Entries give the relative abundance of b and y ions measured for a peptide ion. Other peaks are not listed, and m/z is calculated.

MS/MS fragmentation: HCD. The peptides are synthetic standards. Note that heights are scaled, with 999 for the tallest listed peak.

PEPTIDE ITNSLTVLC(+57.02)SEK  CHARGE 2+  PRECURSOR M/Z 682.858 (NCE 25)
836.418 : 999 [y7],
1150.577 : 512 [y10],
215.139 : 326 [b2],
636.302 : 318 [y5],
735.371 : 277 [y6],
949.502 : 266 [y8],
1036.534 : 263 [y9],
523.218 : 242 [y4],
416.214 : 198 [b4],
1251.625 : 152 [y11],
529.298 : 105 [b5],
363.187 : 101 [y3],
626.316 : 99 [y11(2+)],
147.113 : 72 [y1],
575.792 : 62 [y10(2+)],
329.182 : 47 [b3],
276.155 : 33 [y2],
729.414 : 32 [b7],
630.346 : 26 [b6],
842.498 : 25 [b8],
1218.604 : 18 [b11],
1089.561 : 16 [b10],
1002.529 : 9 [b9],
475.255 : 9 [y8(2+)]

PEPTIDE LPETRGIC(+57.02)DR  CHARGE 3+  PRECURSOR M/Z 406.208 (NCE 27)
552.267 : 999 [y9(2+)],
503.740 : 292 [y8(2+)],
439.219 : 180 [y7(2+)],
175.119 : 53 [y1],
620.282 : 14 [y5],
450.177 : 13 [y3],
211.144 : 11 [b2],
388.695 : 4 [y6(2+)],
290.146 : 3 [y2],
327.682 : 3 [b6(2+)],
654.357 : 2 [b6]

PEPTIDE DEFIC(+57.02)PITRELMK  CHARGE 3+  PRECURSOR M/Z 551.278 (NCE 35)
147.113 : 999 [y1],
574.302 : 614 [y9(2+)],
245.077 : 503 [b2],
987.566 : 408 [y8],
494.286 : 386 [y8(2+)],
704.378 : 225 [y11(2+)],
630.844 : 148 [y10(2+)],
777.429 : 122 [y6],
392.145 : 107 [b3],
1147.596 : 103 [y9],
278.153 : 75 [y2],
890.513 : 73 [y7],
676.381 : 57 [y5]

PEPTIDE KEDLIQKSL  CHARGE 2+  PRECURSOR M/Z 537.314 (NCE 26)
471.766 : 999 [b8(2+)],
219.134 : 718 [y2],
855.493 : 548 [b7],
727.398 : 537 [b6],
599.340 : 500 [b5],
347.229 : 418 [y3],
475.287 : 324 [y4],
945.525 : 298 [y8],
816.483 : 261 [y7],
373.172 : 202 [b3],
588.372 : 181 [y5],
486.256 : 177 [b4],
701.456 : 150 [y6],
132.102 : 91 [y1],
258.145 : 88 [b2],
428.250 : 81 [b7(2+)],
942.525 : 18 [b8],
364.203 : 13 [b6(2+)],
300.174 : 11 [b5(2+)],
473.266 : 7 [y8(2+)]

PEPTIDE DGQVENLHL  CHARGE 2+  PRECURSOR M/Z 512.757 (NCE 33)
269.161 : 999 [y2],
301.114 : 711 [b3],
173.056 : 596 [b2],
625.330 : 561 [y5],
724.399 : 507 [y6],
496.288 : 250 [y4],
382.245 : 155 [y3],
132.102 : 142 [y1],
400.183 : 71 [b4],
455.243 : 25 [y8(2+)],
426.732 : 22 [y7(2+)],
852.457 : 17 [y7],
362.703 : 13 [y6(2+)],
529.225 : 9 [b5]

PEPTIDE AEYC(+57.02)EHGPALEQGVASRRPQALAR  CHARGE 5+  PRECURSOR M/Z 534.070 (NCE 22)
201.087 : 999 [b2],
626.354 : 173 [y18(3+)],
607.346 : 129 [y17(3+)],
513.622 : 100 [y14(3+)],
470.608 : 90 [y13(3+)],
715.054 : 84 [y20(3+)],
551.317 : 67 [y15(3+)],
672.040 : 64 [y19(3+)],
574.996 : 40 [y16(3+)],
364.150 : 39 [b3],
424.156 : 25 [b7(2+)]

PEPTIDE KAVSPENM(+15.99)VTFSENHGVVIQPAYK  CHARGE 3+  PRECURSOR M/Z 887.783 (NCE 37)
478.266 : 999 [y4],
310.176 : 493 [y2],
147.113 : 322 [y1],
386.240 : 266 [b4],
873.413 : 234 [b8],
972.482 : 216 [b9],
299.208 : 212 [b3],
974.567 : 193 [y9],
922.436 : 146 [b17(2+)],
818.477 : 142 [y7],
200.139 : 137 [b2],
872.902 : 136 [b16(2+)],
242.150 : 126 [b5(2+)],
719.409 : 108 [y6],
381.213 : 108 [y3],
726.378 : 91 [b7],
844.391 : 82 [b15(2+)],
1092.541 : 81 [b20(2+)],
1111.626 : 77 [y10],
612.335 : 75 [b6],
971.970 : 56 [b18(2+)],
606.325 : 51 [y5],
437.210 : 50 [b8(2+)]

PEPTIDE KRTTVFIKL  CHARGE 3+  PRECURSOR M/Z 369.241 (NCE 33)
260.197 : 999 [y2],
132.102 : 422 [y1],
733.436 : 346 [b6],
586.367 : 168 [b5],
520.349 : 142 [y4],
373.281 : 130 [y3],
487.299 : 85 [b4],
846.520 : 50 [b7],
260.678 : 48 [y4(2+)],
367.221 : 41 [b6(2+)]

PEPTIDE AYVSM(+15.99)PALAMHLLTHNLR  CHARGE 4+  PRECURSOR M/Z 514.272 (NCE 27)
743.919 : 999 [y13(2+)],
235.108 : 316 [b2],
659.874 : 254 [y11(2+)],
496.282 : 224 [y13(3+)],
603.332 : 140 [y10(2+)],
545.294 : 109 [y14(3+)],
695.393 : 97 [y12(2+)],
753.437 : 73 [y6],
860.953 : 73 [y15(2+)],
607.327 : 72 [y16(3+)],
288.203 : 69 [y2],
568.244 : 65 [b5],
574.304 : 64 [y15(3+)],
175.119 : 62 [y1],
640.353 : 62 [y5],
334.176 : 59 [b3]

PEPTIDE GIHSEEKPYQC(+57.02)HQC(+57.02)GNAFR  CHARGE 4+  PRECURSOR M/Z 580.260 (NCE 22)
670.956 : 999 [y16(3+)],
716.643 : 855 [y17(3+)],
513.219 : 665 [y12(3+)],
308.172 : 435 [b3],
769.325 : 421 [y12(2+)],
564.289 : 347 [y5],
733.828 : 324 [b12(2+)],
532.240 : 317 [b13(3+)],
426.693 : 309 [y7(2+)],
598.931 : 294 [y14(3+)],
585.584 : 279 [b14(3+)],
724.320 : 271 [y6],
781.384 : 266 [b7],
653.289 : 252 [b6],
642.605 : 184 [b16(3+)],
391.196 : 161 [b7(2+)],
524.246 : 157 [b5],
393.224 : 146 [y3],
171.113 : 131 [b2],
507.267 : 126 [y4]